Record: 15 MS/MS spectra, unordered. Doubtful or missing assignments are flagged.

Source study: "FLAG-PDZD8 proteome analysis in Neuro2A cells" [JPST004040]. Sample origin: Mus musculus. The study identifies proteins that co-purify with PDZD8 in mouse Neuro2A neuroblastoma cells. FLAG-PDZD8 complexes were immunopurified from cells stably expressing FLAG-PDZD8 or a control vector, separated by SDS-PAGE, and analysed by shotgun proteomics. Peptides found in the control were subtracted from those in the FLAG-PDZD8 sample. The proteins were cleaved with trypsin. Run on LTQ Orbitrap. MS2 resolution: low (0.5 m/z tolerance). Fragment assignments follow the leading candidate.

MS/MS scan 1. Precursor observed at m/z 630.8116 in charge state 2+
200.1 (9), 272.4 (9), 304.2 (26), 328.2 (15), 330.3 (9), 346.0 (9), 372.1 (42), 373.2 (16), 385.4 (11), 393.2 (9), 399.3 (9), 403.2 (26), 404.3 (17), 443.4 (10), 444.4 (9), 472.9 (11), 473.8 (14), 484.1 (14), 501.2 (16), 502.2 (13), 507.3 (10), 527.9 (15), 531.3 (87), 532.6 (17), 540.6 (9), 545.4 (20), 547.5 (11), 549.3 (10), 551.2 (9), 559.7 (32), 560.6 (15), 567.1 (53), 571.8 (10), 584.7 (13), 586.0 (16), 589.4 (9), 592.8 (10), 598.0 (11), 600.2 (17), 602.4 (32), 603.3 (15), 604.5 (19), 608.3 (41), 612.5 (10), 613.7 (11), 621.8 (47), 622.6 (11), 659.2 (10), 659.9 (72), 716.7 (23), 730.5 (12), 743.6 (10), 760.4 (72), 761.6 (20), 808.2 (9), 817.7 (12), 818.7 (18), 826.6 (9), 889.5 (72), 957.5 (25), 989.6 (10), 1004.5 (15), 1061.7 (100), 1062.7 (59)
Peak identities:
b2: 200.1
y2: 304.2
y6++: 330.3
b4: 372.1
y3: 403.2
b5: 501.2
y4: 531.3
y11++: 567.1
y5: 602.4
y5 iso1: 603.3
precursor-H2O++: 621.8
y7: 760.4
y8: 889.5
b10: 957.5
y9: 1004.5
y10: 1061.7
y10 iso1: 1062.7
What it could be: {"[Carbamidomethyl]-AAGDETGAKVER": "good, 90%"}
Chemical formula: C50H85N17O21 | Matched intensity: 50% | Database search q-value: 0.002 | Residues the ladder does not order: E11-R12

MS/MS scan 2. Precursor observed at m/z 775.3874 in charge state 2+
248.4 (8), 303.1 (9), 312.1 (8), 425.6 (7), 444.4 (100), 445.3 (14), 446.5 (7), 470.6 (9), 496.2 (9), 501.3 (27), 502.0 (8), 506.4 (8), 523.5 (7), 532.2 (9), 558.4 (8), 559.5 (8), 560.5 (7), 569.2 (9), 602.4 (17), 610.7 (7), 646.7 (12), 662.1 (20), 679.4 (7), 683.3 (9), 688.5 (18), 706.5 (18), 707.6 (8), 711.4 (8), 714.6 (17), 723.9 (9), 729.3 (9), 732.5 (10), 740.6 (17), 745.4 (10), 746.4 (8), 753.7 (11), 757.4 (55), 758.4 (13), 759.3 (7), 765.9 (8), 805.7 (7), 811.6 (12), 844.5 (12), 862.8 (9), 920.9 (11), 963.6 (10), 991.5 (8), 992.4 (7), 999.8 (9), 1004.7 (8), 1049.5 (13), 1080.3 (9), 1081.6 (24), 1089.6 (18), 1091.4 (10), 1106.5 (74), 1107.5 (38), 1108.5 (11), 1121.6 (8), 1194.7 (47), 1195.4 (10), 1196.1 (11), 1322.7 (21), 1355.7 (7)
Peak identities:
y2: 248.4
y4: 444.4
y4 iso1: 445.3
b4: 470.6
a5 or b10++: 602.4
y11++: 662.1
y6-H2O: 688.5
y6: 706.5
y6 iso1: 707.6
b6: 745.4
y7: 805.7
b7: 844.5
b8: 991.5
b9-NH3: 1089.6
b9: 1106.5
b9 iso1: 1107.5
y10: 1194.7
y11: 1322.7
What it could be: {"[Carbamidomethyl]-GLKNC[Carbamidomethyl]DVFDPVTK": "fair, 70%", "something unlisted": "speculative, 30%"}

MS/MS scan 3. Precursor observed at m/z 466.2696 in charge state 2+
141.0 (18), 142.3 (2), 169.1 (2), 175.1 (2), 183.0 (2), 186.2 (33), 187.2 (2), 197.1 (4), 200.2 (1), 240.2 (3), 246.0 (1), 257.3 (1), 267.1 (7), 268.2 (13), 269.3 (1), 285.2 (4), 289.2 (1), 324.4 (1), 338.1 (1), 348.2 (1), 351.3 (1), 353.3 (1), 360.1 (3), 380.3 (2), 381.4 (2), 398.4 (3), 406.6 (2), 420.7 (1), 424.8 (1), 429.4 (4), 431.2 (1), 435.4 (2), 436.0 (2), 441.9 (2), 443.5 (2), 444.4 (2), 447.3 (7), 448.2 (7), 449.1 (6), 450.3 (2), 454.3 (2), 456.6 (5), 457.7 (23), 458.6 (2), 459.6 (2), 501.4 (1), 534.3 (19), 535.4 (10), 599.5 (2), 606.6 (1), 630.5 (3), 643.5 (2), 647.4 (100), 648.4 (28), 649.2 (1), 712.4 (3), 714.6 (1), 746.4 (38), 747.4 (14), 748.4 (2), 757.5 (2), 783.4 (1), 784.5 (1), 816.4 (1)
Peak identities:
y1: 175.1
b1: 186.2
b2-H2O: 267.1
b2-NH3: 268.2
b2: 285.2
y3: 360.1
b3: 398.4
y4: 447.3
y5: 534.3
y6: 647.4
y6 iso1: 648.4
y7: 746.4
y7 iso1: 747.4
b7: 757.5
What it could be: {"[Carbamidomethyl]-KVISSANR": "good, 90%"}
Chemical formula: C38H70N14O13 | Matched intensity: 65% | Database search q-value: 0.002 | Residues the ladder does not order: A6-N7

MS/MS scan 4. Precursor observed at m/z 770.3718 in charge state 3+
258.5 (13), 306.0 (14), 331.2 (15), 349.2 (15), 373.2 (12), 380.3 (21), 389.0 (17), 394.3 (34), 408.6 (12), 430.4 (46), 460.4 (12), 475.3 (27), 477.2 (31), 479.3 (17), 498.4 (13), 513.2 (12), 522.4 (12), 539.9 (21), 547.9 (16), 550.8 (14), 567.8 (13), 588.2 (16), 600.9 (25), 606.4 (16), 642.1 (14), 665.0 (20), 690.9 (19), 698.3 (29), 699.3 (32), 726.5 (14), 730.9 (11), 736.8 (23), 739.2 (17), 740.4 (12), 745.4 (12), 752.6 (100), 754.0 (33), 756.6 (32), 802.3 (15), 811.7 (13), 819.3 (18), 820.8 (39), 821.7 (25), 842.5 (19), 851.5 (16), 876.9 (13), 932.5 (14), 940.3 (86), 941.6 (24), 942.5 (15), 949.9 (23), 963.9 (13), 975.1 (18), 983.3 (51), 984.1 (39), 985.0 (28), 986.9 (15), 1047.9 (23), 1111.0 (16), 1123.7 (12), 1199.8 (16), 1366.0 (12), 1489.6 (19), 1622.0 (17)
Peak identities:
y3: 349.2
b4: 430.4
y4-NH3: 460.4
y4: 477.2
y5: 606.4
y13++: 754.0
y14++: 811.7
y7: 820.8
y7 iso1: 821.7
y16++: 940.3
y8: 949.9
y17++: 983.3
y18++: 1047.9
y10: 1199.8
y14: 1622.0
What it could be: {"TIKSPC[Carbamidomethyl]DSGYSYETIEKTTK isolated at M+1": "firm, 99%"}
Chemical formula: C99H158N24O37S | Matched intensity: 32% | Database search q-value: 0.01 | Residues the ladder does not order: T1-I2, P5-C6, S8-Y10, S11-Y12, T14-I15, T18-K20

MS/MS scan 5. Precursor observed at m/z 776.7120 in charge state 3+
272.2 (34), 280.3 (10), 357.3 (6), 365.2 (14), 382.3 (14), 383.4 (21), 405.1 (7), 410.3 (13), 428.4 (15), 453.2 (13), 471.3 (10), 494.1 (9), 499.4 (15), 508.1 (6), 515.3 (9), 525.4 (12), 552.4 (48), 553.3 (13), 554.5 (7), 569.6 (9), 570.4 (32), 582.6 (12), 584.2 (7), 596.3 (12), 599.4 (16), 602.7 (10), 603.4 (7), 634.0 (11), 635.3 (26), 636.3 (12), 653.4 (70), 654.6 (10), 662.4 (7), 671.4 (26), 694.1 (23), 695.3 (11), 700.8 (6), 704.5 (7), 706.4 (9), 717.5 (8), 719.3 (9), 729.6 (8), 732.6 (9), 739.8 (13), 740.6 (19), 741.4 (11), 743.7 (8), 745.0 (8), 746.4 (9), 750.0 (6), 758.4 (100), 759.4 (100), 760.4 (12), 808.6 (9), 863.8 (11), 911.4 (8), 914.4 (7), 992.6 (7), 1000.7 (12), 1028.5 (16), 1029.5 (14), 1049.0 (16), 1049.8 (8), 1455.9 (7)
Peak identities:
y2: 272.2
y5: 599.4
y11++: 694.1
y14++: 863.8
y16++: 1000.7
b17++: 1028.5
y17++: 1049.0
What it could be: {"TEPNC[Carbamidomethyl]PQNKDRYPKPTEPR isolated at M+1": "good, 85%", "something unlisted": "speculative, 15%"}
Chemical formula: C98H155N31O33S | Matched intensity: 12% | Residues the ladder does not order: T1-E2, N4-C5, P6-N8, K9-K14, P15-E17, P18-R19

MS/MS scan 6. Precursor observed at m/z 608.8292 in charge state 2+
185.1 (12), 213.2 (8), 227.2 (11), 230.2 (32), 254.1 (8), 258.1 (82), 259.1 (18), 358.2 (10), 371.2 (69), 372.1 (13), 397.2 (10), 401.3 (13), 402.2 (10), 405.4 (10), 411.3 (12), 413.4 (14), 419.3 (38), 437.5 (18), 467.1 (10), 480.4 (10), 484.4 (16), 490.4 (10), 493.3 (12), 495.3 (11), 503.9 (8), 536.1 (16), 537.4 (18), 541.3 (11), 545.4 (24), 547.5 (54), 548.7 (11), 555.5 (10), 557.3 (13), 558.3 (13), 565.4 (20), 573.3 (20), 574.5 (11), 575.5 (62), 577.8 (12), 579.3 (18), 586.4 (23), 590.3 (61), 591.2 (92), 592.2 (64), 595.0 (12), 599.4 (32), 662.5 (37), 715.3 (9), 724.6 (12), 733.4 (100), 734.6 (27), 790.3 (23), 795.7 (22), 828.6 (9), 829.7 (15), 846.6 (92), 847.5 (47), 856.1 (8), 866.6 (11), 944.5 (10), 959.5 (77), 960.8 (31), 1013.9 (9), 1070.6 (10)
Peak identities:
a2: 230.2
b2: 258.1
b3: 371.2
b3 iso1: 372.1
y4-H2O: 401.3
y4: 419.3
y9++: 480.4
b4: 484.4
b5-H2O: 537.4
y5: 547.5
y5 iso1: 548.7
b5: 555.5
precursor-H2O++: 599.4
y6: 662.5
y7: 733.4
y7 iso1: 734.6
y8: 846.6
y8 iso1: 847.5
y9: 959.5
b10: 1070.6
What it could be: {"[Carbamidomethyl]-AEIIADKQSGK": "tentative, 55%", "AE[Carbamidomethyl]IIADKQSGK": "speculative, 10%", "something unlisted": "speculative, 35%"}

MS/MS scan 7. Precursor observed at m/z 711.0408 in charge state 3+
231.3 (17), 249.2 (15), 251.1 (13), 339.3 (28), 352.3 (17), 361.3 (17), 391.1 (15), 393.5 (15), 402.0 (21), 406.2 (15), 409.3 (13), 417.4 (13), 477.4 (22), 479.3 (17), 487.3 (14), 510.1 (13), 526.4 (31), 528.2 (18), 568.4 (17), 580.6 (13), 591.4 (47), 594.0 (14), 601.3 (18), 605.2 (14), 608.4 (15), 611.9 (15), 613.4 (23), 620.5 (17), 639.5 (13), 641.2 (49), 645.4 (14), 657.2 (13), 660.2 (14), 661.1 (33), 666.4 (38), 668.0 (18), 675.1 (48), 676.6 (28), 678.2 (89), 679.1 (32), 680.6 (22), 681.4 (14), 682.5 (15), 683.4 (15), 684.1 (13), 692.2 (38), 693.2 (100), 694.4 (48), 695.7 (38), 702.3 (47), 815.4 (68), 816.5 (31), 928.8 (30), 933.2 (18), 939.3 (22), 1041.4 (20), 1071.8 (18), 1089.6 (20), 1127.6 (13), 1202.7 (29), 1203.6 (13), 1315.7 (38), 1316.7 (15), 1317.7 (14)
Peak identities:
a2: 249.2
b3: 406.2
y4 or b4: 477.4
y5 or b5: 591.4
y6: 678.2
y6 iso1: 679.1
y12++: 692.2
y7: 815.4
y7 iso1: 816.5
b9: 1089.6
b10: 1202.7
b10 iso1: 1203.6
b11: 1315.7
b11 iso1: 1316.7
What it could be: {"LYEANRQLTLLHSNTNSR isolated at M+1": "good, 90%"}
Chemical formula: C90H148N30O30 | Matched intensity: 30% | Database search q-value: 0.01 | Residues the ladder does not order: L1-E3, A4-R6, Q7-T9, S13-R18

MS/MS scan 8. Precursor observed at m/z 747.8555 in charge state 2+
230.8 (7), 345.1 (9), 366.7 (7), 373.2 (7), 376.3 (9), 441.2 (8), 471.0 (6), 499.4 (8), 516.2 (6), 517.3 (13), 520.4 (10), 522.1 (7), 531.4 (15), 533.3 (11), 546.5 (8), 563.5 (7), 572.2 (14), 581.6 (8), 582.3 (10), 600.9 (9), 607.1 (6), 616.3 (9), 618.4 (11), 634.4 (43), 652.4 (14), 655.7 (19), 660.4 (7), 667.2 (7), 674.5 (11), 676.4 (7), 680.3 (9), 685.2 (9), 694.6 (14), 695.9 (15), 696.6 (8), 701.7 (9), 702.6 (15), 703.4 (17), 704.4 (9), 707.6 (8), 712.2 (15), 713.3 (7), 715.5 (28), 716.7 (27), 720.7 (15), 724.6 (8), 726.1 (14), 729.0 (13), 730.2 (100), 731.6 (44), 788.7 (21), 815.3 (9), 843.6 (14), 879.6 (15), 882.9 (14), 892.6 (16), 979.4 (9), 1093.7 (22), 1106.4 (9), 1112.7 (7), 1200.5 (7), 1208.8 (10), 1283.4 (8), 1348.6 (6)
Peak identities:
b4-H2O: 471.0
y4-H2O: 499.4
y4: 517.3
y5: 616.3
b5-H2O: 634.4
b5: 652.4
y6: 730.2
y7: 843.6
b7: 879.6
y9: 1093.7
b9: 1106.4
y10: 1208.8
b11: 1348.6
What it could be: {"[Carbamidomethyl]-DNDSYINVQEIK": "fair, 75%", "something unlisted": "speculative, 25%"}

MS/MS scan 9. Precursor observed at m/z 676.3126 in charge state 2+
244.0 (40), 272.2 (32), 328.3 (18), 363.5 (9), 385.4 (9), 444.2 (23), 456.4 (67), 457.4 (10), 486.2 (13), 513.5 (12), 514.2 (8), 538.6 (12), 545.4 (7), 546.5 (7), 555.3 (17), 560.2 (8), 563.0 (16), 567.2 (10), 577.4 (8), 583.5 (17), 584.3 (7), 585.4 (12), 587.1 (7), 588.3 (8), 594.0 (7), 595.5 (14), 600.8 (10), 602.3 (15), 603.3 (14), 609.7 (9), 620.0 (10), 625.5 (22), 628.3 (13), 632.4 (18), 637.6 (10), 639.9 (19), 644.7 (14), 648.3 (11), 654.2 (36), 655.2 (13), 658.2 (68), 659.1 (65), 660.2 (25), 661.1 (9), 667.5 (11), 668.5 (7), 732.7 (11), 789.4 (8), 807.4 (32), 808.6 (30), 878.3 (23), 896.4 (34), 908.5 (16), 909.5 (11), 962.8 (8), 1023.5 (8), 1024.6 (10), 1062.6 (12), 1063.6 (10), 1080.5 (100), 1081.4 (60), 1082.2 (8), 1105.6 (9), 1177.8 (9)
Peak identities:
b2: 272.2
b4: 444.2
y4: 456.4
y4 iso1: 457.4
b5: 545.4
b6: 602.3
y5: 603.3
precursor-H2O++: 667.5
y7-H2O: 789.4
y7: 807.4
b8-H2O: 878.3
b8: 896.4
y8: 908.5
y8 iso1: 909.5
y9: 1023.5
y10: 1080.5
y10 iso1: 1081.4
What it could be: {"[Carbamidomethyl]-TLGDTGFM[Oxidation]PPDK": "fair, 65%", "something unlisted": "speculative, 35%"}

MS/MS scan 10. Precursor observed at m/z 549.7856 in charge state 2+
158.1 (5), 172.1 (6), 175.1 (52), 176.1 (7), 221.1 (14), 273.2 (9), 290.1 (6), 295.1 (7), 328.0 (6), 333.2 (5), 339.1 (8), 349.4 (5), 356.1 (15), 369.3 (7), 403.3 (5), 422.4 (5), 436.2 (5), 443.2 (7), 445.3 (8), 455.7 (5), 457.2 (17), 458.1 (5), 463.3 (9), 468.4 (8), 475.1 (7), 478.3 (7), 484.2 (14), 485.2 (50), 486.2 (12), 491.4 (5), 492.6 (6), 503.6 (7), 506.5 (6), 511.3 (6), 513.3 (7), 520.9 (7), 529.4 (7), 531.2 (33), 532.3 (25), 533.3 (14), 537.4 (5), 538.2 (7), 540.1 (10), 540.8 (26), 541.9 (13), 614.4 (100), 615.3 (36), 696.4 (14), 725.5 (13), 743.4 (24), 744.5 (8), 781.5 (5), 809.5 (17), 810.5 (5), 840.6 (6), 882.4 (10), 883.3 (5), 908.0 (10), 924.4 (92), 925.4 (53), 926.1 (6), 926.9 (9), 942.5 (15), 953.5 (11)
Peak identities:
y1-NH3: 158.1
a2: 172.1
y1: 175.1
y2: 290.1
b3-NH3: 339.1
b3: 356.1
y3: 403.3
b4: 485.2
b4 iso1: 486.2
precursor-H2O++: 540.8
y5: 614.4
y5 iso1: 615.3
b6: 696.4
y6: 743.4
y6 iso1: 744.5
a7: 781.5
b7: 809.5
b7 iso1: 810.5
y7-NH3: 882.4
y7-NH3 iso1: 883.3
b8: 924.4
b8 iso1: 925.4
y8-NH3: 953.5
What it could be: {"[Carbamidomethyl]-AAREPNIDR": "fair, 75%", "something unlisted": "speculative, 25%"}

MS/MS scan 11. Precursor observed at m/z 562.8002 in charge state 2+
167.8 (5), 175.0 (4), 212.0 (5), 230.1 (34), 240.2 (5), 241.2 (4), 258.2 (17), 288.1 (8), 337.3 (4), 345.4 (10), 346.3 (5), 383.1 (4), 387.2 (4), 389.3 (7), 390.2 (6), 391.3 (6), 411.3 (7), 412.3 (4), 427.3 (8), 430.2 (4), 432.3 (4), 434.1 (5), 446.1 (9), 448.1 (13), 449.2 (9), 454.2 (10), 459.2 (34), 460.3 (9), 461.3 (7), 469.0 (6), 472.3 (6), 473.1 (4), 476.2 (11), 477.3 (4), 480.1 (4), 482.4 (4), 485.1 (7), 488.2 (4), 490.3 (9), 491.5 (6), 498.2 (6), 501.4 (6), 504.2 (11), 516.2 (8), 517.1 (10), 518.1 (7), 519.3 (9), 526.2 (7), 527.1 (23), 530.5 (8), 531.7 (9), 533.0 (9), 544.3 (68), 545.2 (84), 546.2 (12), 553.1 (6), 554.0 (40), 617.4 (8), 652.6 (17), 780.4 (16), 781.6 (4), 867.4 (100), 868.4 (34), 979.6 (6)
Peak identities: nothing assigned
What it could be: no peptide assigned

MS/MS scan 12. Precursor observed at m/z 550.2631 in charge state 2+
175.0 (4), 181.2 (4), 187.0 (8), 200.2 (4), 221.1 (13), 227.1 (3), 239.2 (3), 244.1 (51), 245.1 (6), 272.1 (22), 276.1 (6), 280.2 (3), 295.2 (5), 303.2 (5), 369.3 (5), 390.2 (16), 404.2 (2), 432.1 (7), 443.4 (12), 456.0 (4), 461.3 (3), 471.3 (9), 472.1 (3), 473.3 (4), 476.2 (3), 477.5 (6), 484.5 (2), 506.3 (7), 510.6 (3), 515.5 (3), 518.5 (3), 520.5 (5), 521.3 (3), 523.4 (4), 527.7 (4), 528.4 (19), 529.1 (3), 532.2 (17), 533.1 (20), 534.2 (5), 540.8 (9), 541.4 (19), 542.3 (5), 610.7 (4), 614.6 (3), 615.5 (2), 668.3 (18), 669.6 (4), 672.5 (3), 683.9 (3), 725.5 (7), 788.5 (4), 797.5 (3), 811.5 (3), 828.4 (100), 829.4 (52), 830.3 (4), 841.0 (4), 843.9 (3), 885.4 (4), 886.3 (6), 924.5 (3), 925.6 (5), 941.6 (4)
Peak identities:
y1: 175.0
a2: 244.1
b2: 272.1
y2: 303.2
y3: 390.2
a3: 404.2
b3: 432.1
y7++: 471.3
precursor-H2O++: 541.4
y5: 668.3
y6: 828.4
y6 iso1: 829.4
What it could be: {"[Carbamidomethyl]-TLC[Carbamidomethyl]DYSKR": "fair, 80%", "something unlisted": "speculative, 20%"}

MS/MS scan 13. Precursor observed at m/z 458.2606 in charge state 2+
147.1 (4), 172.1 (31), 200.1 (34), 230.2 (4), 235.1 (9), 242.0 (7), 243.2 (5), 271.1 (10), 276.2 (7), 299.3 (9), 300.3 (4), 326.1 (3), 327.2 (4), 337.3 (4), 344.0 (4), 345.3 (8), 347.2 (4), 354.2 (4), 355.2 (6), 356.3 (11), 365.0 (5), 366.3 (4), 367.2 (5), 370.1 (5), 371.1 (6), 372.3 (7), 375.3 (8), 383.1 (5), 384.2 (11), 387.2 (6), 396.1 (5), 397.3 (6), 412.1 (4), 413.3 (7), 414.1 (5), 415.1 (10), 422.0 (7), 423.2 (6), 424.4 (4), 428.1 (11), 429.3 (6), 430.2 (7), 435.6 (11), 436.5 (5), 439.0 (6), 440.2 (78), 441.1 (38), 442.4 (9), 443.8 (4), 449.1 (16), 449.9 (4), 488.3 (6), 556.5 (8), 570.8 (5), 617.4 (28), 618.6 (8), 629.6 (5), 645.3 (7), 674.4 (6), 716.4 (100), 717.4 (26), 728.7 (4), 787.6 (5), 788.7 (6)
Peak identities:
y1: 147.1
a2: 172.1
b2: 200.1
a3: 271.1
y2: 276.2
b3: 299.3
y3: 375.3
b4: 428.1
precursor-H2O++: 449.1
y4: 488.3
y5: 617.4
y6: 716.4
y6 iso1: 717.4
y7: 787.6
What it could be: {"[Carbamidomethyl]-AAVELVEK": "tentative, 60%", "something unlisted": "tentative, 40%"}

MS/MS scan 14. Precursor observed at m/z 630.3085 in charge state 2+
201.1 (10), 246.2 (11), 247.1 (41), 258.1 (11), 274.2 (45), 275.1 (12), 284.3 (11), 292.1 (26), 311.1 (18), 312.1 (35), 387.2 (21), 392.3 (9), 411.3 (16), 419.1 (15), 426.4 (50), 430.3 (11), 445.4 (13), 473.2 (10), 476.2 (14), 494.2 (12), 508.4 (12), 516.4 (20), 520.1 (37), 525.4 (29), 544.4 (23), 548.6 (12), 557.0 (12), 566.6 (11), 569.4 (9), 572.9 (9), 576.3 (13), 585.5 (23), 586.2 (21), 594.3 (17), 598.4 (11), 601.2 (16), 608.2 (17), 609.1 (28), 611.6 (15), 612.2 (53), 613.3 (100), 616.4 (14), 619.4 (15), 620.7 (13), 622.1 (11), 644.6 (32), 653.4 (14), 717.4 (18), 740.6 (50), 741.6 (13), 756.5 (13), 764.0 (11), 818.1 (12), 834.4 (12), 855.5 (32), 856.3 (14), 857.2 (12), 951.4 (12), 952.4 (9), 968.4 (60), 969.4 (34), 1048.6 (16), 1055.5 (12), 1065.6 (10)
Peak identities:
b2-H2O: 274.2
b2: 292.1
y2: 312.1
b3-H2O: 387.2
y3: 426.4
y4-NH3: 508.4
b4: 520.1
y4: 525.4
y5: 653.4
b6-H2O: 717.4
y6: 740.6
y6 iso1: 741.6
b7: 834.4
y7: 855.5
y8: 968.4
y8 iso1: 969.4
y9: 1055.5
What it could be: {"[Carbamidomethyl]-FSLDSQVNHR": "fair, 70%", "something unlisted": "speculative, 30%"}

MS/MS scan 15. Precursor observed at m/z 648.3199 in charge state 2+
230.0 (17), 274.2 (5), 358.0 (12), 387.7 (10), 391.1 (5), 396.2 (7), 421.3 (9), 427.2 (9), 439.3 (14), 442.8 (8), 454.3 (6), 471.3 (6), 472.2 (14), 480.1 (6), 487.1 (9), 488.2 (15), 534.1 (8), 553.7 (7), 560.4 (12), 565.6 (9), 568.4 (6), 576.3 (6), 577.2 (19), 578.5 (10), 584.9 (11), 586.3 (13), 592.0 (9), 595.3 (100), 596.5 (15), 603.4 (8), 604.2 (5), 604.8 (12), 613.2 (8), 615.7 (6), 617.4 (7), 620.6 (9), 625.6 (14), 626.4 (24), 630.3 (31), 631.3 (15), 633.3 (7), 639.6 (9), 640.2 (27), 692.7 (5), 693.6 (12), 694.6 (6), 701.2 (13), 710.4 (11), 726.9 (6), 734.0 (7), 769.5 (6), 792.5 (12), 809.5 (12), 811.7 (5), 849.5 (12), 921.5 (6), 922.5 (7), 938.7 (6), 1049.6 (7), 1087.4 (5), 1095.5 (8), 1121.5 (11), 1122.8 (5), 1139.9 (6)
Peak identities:
b2: 230.0
b3: 358.0
y6-H2O++: 396.2
b4: 487.1
b5-H2O: 568.4
y4-H2O: 577.2
b5: 586.3
y4: 595.3
y4 iso1: 596.5
precursor-H2O++: 639.6
b6: 701.2
y5: 710.4
y6: 809.5
y7-NH3: 921.5
b9: 1121.5
What it could be: {"[Carbamidomethyl]-TAQEVDTYRR": "fair, 65%", "something unlisted": "speculative, 35%"}